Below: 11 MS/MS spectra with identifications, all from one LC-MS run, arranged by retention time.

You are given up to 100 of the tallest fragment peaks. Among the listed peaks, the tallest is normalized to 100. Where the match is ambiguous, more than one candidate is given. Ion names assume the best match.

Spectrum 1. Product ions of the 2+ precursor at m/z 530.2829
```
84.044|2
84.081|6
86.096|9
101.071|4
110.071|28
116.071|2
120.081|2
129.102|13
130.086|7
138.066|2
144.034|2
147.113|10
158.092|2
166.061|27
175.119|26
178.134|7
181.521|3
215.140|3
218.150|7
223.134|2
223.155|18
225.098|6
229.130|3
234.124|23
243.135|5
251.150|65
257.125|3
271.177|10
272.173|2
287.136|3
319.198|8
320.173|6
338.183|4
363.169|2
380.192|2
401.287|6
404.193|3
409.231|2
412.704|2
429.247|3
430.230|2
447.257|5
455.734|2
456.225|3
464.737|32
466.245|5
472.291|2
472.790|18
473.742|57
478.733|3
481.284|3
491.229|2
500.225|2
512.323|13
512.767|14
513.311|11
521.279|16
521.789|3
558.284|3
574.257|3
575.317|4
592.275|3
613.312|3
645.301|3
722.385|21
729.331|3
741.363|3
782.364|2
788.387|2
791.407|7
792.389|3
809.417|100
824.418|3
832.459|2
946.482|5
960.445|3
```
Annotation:
y1: 147.11
y2: 218.15
y3: 319.20
y4: 447.26
y5: 575.32
y6: 722.39
y7: 809.42
y8: 946.48
y8^2: 473.74
b2: 251.15
b3: 338.18
b5: 613.31
b6: 741.36
y1-H2O: 129.10
y1-NH3: 130.09
y4-H2O: 429.25
y4-NH3: 430.23
y5-NH3: 558.28
y7-H2O: 791.41
y7-NH3: 792.39
y8-H2O^2: 464.74
b3-H2O: 320.17
b4-H2O^2: 234.12
b7-H2O^2: 412.70
a2: 223.16
p-H2O^2: 521.28
int(HS): 225.10
int(QQ-CO): 229.13
int(QQ): 257.13
int(SFQ): 363.17
int(FQQ): 404.19
int(SFQQ): 491.23
int(HSFQ): 500.23
imm(Q-NH3): 84.04
imm(K-NH3): 84.08
imm(L/I): 86.10
imm(Q): 101.07
imm(H): 110.07
imm(F): 120.08
Possible identities:
* LHSFQQTAK (high, 99%)

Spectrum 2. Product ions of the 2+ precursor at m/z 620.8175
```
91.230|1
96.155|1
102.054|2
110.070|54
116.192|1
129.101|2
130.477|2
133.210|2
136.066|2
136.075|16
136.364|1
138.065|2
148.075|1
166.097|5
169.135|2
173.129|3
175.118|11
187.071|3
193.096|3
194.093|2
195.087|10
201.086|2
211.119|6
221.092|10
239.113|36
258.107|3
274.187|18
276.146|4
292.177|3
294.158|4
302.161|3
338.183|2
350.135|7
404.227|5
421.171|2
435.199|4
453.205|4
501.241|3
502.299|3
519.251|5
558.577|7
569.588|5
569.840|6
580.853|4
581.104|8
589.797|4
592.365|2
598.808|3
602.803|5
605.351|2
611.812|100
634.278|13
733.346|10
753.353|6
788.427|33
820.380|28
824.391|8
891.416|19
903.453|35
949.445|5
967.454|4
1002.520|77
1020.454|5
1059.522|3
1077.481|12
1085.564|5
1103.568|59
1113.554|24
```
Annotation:
y1: 175.12
y2: 274.19
y4: 502.30
y7: 788.43
y8: 903.45
y9: 1002.52
y10: 1103.57
b2: 239.11
b3: 338.18
b4: 453.21
b9: 967.45
y10-H2O: 1085.56
b4-H2O: 435.20
b9-H2O: 949.45
a2: 211.12
p-H2O^2: 611.81
imm(E): 102.05
imm(H): 110.07
Possible identities:
* HTVDGTQVEVR (high, 99%)
Probable second peptide in the scan: YGEASVDDTQR [z=2] - b2 221.09, b3 350.14, y3 404.23, b4 421.17, y4 519.25, y5 634.28, y6 733.35, y7 820.38, y8 891.42, y9 1020.45, y10 1077.48

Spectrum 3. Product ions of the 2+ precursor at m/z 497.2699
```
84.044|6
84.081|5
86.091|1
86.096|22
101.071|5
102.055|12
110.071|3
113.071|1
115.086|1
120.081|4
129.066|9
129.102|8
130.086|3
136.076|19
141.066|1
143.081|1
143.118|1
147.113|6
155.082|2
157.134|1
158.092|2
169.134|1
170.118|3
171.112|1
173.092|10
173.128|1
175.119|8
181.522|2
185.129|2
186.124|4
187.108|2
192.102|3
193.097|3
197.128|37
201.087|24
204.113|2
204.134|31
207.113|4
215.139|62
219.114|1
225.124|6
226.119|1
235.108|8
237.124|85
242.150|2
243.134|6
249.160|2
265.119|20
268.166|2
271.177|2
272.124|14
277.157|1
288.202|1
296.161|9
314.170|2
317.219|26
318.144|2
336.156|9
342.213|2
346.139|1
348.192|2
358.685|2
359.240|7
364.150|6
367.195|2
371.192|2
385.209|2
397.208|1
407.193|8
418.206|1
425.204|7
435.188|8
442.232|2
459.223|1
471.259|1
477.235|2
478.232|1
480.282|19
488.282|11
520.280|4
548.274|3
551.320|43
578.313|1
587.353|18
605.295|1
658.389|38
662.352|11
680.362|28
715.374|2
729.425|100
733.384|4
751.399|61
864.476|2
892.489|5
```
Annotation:
y1: 175.12
y2: 288.20
y3: 359.24
y4: 488.28
y5: 587.35
y6: 658.39
y7: 729.43
y8: 892.49
b2: 265.12
b3: 336.16
b4: 407.19
y1-NH3: 158.09
y2-NH3: 271.18
y3-NH3: 342.21
y4-NH3: 471.26
b3-H2O: 318.14
a2: 237.12
int(AAV): 242.15
int(AAVE): 371.19
imm(E-H2O): 84.04
imm(L/I): 86.10
imm(E): 102.06
imm(Y): 136.08
Possible identities:
* TYAAVEALR (high, 99%)
Probable second peptide in the scan: EIAEAYLGK [z=2] - y1 147.11, y2 204.13, b2 243.13, b3 314.17, y3 317.22, y4 480.28, y5 551.32, y6 680.36, y7 751.40

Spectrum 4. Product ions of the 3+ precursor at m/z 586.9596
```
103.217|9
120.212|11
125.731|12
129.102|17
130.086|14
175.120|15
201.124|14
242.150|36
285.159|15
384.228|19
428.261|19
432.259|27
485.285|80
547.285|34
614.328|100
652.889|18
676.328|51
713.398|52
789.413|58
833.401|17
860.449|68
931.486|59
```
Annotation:
y1: 175.12
y4: 428.26
y5: 485.29
y6: 614.33
y7: 713.40
Possible identities:
* GTSEGAAASGGSLVEGPGVR (fairly high, 90%)

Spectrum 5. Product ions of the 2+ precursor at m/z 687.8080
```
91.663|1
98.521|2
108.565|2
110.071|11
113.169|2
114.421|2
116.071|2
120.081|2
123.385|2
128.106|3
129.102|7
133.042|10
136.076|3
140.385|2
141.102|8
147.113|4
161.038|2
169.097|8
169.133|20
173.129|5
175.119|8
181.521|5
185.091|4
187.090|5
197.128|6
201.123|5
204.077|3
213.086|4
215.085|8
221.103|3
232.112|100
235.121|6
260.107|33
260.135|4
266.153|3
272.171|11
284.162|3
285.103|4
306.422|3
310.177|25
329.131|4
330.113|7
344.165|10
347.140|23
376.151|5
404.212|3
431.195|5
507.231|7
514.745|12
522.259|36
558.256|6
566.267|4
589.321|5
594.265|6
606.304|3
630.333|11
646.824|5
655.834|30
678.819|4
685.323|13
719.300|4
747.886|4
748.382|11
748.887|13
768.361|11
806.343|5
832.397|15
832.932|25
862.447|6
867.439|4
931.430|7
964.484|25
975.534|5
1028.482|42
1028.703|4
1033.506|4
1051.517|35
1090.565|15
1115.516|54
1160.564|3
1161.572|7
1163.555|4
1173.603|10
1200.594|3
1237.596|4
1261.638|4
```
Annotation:
y1: 147.11
y2: 310.18
y4: 522.26
y5: 685.32
y7: 931.43
y8: 1028.48
y8^2: 514.75
y9: 1115.52
y9^2: 558.26
b2: 260.11
b3: 347.14
y1-H2O: 129.10
y6-CH4SO: 768.36
y8-CH4SO: 964.48
y9-CH4SO: 1051.52
b3-H2O: 329.13
a1: 133.04
a2: 232.11
int(PV-CO): 169.13
int(SP): 185.09
int(PV): 197.13
int(PD): 213.09
int(VSP-H2O): 266.15
int(VSP): 284.16
int(PVM[Oxidation]): 344.17
int(YPD): 376.15
int(SPVM[Oxidation]): 431.20
int(PVM[Oxidation]Y): 507.23
imm(Y): 136.08
Possible identities:
* C[Carbamidomethyl]VSPVM[Oxidation]YPDYK (high, 99%)

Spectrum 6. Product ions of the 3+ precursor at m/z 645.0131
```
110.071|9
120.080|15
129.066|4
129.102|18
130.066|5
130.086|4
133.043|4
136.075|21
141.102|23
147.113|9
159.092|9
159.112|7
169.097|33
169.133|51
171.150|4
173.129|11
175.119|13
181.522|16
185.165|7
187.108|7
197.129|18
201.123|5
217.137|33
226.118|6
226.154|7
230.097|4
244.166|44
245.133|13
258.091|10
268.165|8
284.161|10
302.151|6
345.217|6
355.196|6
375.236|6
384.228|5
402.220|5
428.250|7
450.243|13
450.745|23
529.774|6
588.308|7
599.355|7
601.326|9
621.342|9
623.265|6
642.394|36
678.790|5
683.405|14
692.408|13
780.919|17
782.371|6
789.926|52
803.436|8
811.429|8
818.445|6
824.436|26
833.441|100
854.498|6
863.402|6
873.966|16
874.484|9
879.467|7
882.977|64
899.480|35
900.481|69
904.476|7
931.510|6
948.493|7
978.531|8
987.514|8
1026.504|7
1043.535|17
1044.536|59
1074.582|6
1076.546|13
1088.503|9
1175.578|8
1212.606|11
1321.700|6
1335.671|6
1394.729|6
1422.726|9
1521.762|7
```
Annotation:
y1: 147.11
y2: 244.17
y3: 345.22
y6: 601.33
y12: 1212.61
y15^2: 789.93
y16^2: 833.44
y17^2: 882.98
y18^2: 931.51
b2: 169.10
b3: 268.17
b4: 355.20
y1-H2O: 129.10
y1-NH3: 130.09
y2-H2O: 226.15
y4-H2O: 384.23
y10-H2O: 1026.50
y15-H2O^2: 780.92
y16-H2O^2: 824.44
y17-H2O^2: 873.97
a2: 141.10
int(PVS): 284.16
imm(W): 159.09
Possible identities:
* APVSPLRPAEGAWQAGTPK (high, 99%)

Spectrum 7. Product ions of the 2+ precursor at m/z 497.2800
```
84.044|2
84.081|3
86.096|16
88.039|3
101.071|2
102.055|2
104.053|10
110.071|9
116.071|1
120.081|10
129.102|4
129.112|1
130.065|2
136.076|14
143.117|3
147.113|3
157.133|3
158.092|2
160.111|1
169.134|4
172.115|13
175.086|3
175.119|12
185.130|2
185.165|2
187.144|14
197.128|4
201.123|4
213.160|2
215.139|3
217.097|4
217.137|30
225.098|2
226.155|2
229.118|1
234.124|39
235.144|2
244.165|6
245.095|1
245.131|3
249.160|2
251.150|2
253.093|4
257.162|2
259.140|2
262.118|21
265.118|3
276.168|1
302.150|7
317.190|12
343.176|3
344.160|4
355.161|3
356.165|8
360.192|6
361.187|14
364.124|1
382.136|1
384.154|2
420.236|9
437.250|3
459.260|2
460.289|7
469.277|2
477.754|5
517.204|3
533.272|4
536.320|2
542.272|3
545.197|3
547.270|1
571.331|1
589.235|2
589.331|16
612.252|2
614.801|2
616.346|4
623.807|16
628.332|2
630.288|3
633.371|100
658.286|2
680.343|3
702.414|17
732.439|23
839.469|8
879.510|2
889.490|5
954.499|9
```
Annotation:
y1: 175.12
y3: 437.25
y4: 536.32
y5: 633.37
y5^2: 317.19
y6: 732.44
y7: 879.51
b2: 262.12
b3: 361.19
y1-NH3: 158.09
y2-NH3: 257.16
y5-NH3: 616.35
b2-NH3: 245.10
b3-H2O: 343.18
b3-NH3: 344.16
a2: 234.12
int(VP-CO): 169.13
int(VP): 197.13
int(PVY): 360.19
int(VPVY): 459.26
imm(F): 120.08
imm(R): 129.11
imm(Y): 136.08
Possible identities:
* NFVPVYVR (high, 99%)

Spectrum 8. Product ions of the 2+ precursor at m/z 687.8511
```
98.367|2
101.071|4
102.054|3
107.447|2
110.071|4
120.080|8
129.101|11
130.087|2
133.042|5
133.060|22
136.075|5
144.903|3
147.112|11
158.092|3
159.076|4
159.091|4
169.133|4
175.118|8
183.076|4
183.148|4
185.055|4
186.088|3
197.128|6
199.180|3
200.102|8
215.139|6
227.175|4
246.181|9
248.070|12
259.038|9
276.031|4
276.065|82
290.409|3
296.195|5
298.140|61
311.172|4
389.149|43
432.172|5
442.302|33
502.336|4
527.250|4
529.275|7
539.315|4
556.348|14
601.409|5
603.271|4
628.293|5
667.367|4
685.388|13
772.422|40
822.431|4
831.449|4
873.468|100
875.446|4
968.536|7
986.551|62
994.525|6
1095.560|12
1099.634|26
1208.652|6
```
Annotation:
y1: 147.11
y2: 246.18
y4: 442.30
y5: 556.35
y6: 685.39
y7: 772.42
y8: 873.47
y9: 986.55
y10: 1099.63
b2: 276.07
b3: 389.15
y1-H2O: 129.10
y1-NH3: 130.09
y5-NH3: 539.32
y9-H2O: 968.54
a2: 248.07
int(PV-CO): 169.13
int(PV): 197.13
int(LL-CO): 199.18
int(LT): 215.14
int(LL): 227.18
int(PVV): 296.20
int(NPV): 311.17
int(TSEN): 432.17
imm(E): 102.05
imm(C(cam)): 133.04
Possible identities:
* DC[Carbamidomethyl]LLTSENPVVK (high, 99%)

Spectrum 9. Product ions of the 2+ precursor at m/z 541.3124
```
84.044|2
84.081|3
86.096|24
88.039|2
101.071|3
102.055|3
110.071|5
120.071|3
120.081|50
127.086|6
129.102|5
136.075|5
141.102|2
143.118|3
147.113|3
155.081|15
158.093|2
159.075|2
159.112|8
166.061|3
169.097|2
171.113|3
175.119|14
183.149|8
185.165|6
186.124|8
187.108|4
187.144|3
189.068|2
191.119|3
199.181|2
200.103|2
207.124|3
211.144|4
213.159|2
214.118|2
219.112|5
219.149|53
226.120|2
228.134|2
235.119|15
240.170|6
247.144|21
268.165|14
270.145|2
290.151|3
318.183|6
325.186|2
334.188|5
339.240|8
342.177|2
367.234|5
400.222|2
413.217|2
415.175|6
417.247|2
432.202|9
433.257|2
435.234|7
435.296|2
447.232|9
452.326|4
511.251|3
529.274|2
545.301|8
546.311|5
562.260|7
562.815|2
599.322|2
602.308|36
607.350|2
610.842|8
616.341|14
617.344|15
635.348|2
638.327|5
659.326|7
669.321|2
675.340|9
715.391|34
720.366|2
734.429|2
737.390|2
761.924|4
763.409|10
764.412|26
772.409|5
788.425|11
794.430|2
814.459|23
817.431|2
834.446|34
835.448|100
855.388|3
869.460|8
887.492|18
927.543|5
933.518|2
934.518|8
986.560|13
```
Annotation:
y1: 175.12
y3: 432.20
y5: 602.31
y6: 715.39
y7: 814.46
y8: 927.54
b2: 155.08
b3: 268.17
b4: 367.23
y1-NH3: 158.09
y3-NH3: 415.18
a2: 127.09
a3: 240.17
a4: 339.24
imm(L/I): 86.10
Possible identities:
* GPIVLGIPC[Carbamidomethyl]R (high, 99%)
Probable second peptide in the scan: FVAFAQLER [z=2] - b2 247.14, b3 318.18, y3 417.25, y4 545.30, y5 616.34, y6 763.41, y7 834.45, y8 933.52

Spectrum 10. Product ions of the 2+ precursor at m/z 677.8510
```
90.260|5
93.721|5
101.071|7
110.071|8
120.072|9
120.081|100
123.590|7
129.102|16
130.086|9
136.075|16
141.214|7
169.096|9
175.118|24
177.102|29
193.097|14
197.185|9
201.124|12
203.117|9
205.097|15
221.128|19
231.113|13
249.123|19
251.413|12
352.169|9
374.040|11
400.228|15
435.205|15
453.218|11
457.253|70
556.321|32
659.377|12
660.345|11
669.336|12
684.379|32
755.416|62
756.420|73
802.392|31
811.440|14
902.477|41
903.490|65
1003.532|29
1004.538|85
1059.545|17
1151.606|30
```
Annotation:
y1: 175.12
y3: 400.23
y4: 457.25
y5: 556.32
y6: 684.38
y7: 755.42
y8: 902.48
y9: 1003.53
b2: 205.10
b3: 352.17
b4: 453.22
b4-H2O: 435.21
a2: 177.10
p-NH3^2: 669.34
int(FT-CO): 221.13
int(FT-H2O): 231.11
int(FT): 249.12
imm(Q): 101.07
imm(F): 120.08
Possible identities:
* GFFTFAQVGPQR (high, 99%)

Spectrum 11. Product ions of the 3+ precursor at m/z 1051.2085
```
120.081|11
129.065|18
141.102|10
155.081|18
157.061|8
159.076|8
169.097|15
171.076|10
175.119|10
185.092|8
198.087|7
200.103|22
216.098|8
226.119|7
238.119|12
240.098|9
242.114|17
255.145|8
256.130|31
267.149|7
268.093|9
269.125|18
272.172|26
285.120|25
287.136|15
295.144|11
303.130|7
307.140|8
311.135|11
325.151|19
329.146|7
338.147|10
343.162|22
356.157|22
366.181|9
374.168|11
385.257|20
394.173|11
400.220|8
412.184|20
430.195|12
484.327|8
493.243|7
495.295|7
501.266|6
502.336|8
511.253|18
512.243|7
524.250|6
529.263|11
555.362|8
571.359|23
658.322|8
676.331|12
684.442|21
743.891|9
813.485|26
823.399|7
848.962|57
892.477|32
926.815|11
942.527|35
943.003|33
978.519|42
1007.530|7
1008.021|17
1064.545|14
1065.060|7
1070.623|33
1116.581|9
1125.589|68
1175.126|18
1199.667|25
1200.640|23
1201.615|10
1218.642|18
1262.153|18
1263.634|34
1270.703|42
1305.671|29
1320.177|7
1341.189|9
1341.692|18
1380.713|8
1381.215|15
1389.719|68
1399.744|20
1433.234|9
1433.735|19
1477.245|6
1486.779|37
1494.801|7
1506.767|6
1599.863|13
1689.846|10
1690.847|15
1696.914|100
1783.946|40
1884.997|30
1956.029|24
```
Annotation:
y1: 175.12
y2: 272.17
y3: 385.26
y4: 484.33
y5: 571.36
y6: 684.44
y7: 813.49
y8: 942.53
y9: 1070.62
y10: 1199.67
y11: 1270.70
y12: 1399.74
y13: 1486.78
y13^2: 743.89
y14: 1599.86
y15: 1696.91
y15^2: 848.96
y16: 1783.95
y16^2: 892.48
y17: 1885.00
y17^2: 943.00
y18: 1956.03
y18^2: 978.52
y20^2: 1125.59
y21^2: 1175.13
y22^2: 1218.64
y23^2: 1262.15
y24^2: 1305.67
y25^2: 1341.19
y26^2: 1389.72
y27^2: 1433.23
b2: 129.07
b3: 200.10
b4: 287.14
b5: 374.17
y2-NH3: 255.15
y20-H2O^2: 1116.58
y26-H2O^2: 1380.71
y26-NH3^2: 1381.22
b4-H2O: 269.13
b5-H2O: 356.16
b7-H2O: 524.25
int(PA-CO): 141.10
int(AS): 159.08
int(PA): 169.10
int(SP): 185.09
int(SPA-H2O): 238.12
int(SPA): 256.13
int(FF-CO): 267.15
int(FF): 295.14
int(ASSP): 343.16
int(FFA): 366.18
int(PASSS): 430.20
int(PASSSV): 529.26
imm(F): 120.08
y25^2 iso1: 1341.69
y27^2 iso1: 1433.74
Possible identities:
* GAASSPASSSVFFATSPLSEAEKEELSVLPR (fairly high, 90%)

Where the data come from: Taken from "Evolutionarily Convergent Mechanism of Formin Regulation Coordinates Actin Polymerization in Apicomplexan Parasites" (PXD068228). The sample analysed here came from Toxoplasma gondii ME49. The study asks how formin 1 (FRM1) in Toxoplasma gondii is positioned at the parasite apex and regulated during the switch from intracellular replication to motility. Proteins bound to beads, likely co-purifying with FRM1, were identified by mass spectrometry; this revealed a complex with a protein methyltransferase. Recorded for this sample: strain: ME49; extract: in-gel tryptic digest. The protease used was trypsin. MS instrument: Orbitrap Eclipse.